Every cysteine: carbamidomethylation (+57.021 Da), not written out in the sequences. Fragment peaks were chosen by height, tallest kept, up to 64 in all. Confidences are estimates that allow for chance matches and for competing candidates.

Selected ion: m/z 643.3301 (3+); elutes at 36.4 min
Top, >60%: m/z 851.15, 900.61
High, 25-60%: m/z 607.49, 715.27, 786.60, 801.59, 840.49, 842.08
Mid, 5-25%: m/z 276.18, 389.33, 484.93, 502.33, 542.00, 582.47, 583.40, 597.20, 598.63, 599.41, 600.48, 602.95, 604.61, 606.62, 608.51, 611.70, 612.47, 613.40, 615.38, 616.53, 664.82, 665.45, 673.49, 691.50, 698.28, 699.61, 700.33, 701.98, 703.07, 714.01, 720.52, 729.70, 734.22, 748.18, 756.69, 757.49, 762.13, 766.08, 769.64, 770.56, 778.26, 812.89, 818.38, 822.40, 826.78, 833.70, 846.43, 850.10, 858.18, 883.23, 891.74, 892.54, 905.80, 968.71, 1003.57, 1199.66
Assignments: y(2) = 276.18; y(3) = 389.33; y(8)(2+) = 484.93; y(4) = 502.33; y(9)(2+) = 542.00; b(5) = 600.48; y(10)(2+) = 607.49; y(5) = 615.38; y(11)(2+) = 664.82; b(6)-17 = 698.28; b(12)(2+) = 714.01; b(6) = 715.27; y(12)(2+) = 729.70; b(13)(2+) = 770.56; y(13)(2+) = 786.60; y(7)-18 = 822.40; b(14)(2+) = 826.78; y(7) = 840.49; y(14)-18(2+) = 842.08; b(7) = 846.43; y(14)(2+) = 851.15; b(15)(2+) or y(15)-18(2+) = 891.74; y(15)(2+) = 900.61; y(8) = 968.71
Potential peptides: {"KVENEDMNKD[Dehydrated]QILLEK": "85%", "none of these": "15%"}
Modifications: dehydration on D10; Calculated mass: 1926.9721 Da; Precursor mass error: -1.9 ppm; Cleavages seen: 13 of 15; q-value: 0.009; Measured neutral mass: 1926.968 Da

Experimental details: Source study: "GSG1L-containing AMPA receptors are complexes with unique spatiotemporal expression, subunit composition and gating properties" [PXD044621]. Organism(s): Rattus norvegicus. The sample: material: brain membranes; extract: affinity purified protein complexes, in-gel tryptic digest. The protease used was trypsin. Recorded on LTQ Orbitrap Elite. Fragment m/z values are accurate only to about 0.5.